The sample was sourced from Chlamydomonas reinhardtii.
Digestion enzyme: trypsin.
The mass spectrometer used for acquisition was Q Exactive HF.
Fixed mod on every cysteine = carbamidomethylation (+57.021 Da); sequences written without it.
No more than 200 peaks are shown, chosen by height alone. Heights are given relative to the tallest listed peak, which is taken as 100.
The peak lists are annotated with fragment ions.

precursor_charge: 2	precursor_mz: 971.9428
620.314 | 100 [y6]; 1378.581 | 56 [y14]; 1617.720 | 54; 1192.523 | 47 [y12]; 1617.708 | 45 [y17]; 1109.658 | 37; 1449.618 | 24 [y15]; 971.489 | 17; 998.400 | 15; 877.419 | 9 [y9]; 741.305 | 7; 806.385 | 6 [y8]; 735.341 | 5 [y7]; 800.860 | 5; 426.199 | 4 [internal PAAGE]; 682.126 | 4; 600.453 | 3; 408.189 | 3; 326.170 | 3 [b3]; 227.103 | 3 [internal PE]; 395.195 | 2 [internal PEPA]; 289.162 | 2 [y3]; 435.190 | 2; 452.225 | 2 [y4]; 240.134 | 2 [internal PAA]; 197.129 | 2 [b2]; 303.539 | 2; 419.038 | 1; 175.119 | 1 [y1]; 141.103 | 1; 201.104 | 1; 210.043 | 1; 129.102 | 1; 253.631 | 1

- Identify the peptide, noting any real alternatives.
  {"VPEPAAGEGEEAADPAYGGR": 0.99}

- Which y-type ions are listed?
  y1, y3, y4, y6, y7, y8, y9, y12, y14, y15 and y17.